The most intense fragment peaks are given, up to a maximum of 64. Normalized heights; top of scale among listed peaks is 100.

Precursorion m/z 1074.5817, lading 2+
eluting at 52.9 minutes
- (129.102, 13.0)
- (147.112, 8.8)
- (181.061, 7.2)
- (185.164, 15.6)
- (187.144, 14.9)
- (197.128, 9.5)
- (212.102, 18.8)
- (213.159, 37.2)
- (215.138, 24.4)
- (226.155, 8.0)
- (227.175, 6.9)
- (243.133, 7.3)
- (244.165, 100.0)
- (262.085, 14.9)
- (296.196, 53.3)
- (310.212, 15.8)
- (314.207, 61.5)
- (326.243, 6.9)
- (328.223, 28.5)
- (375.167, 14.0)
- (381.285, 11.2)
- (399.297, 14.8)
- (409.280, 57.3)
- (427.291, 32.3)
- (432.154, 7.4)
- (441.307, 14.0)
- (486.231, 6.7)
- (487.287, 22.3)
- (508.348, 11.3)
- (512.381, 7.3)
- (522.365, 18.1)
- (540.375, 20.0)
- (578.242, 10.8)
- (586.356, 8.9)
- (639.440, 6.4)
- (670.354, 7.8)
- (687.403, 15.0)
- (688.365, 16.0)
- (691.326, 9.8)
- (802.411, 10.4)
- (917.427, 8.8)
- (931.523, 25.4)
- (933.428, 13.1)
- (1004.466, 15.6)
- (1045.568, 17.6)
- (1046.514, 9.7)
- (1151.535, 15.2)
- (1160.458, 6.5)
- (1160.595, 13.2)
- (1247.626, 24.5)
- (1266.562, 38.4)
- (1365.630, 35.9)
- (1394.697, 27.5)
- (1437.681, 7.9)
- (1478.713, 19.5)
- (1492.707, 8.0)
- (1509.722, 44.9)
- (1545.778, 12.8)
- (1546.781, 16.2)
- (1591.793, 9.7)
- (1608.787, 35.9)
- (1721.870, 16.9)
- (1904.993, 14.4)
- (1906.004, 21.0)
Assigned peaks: 129.102 is y1-H2O; 147.112 is y1; 185.164 is a2; 187.144 is LT-CO internal; 197.128 is LT-H2O internal; 212.102 is NP internal; 213.159 is b2; 215.138 is LT internal; 226.155 is y2-H2O; 227.175 is IL internal; 244.165 is y2; 296.196 is b3-H2O; 310.212 is LTI-H2O internal; 314.207 is b3; 326.243 is ILV internal; 328.223 is LTI internal; 399.297 is a4; 409.280 is b4-H2O; 427.291 is b4; 441.307 is LTIL internal; 487.287 is y4; 512.381 is a5; 522.365 is b5-H2O; 540.375 is b5; 586.356 is y5; 639.440 is b6; 687.403 is y6; 688.365 is PFTVKD internal; 931.523 is y8; 1045.568 is y9; 1160.595 is y10; 1247.626 is y11; 1394.697 is y12; 1492.707 is y13-NH3; 1509.722 is y13; 1545.778 is b14-NH3; 1546.781 is b14-NH3 13C; 1608.787 is y14; 1721.870 is y15; 1904.993 is b17; 1906.004 is b17 13C
Candidate peptides:
1. VLTILVDFSDNPFTVKDPK: 99%
Mass error: -1.2 ppm | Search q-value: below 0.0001 | Precursor neutral mass: 2147.149 Da

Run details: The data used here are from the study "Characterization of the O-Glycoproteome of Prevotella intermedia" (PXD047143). The sample analysed here came from Prevotella intermedia ATCC 25611 = DSM 20706. Prevotella intermedia was fractionated into membrane, soluble, detergent-extracted inner membrane and outer membrane vesicle samples to characterise its O-glycoproteome. Some membrane and vesicle samples were partially deglycosylated with trifluoromethanesulfonic acid. Proteins were separated by SDS-PAGE into 12 gel segments, digested and analysed by LC-MS/MS. Experimental condition: strain: ATCC 25611. Enzyme used for proteolysis: trypsin. Instrument for these spectra: Orbitrap Fusion Lumos.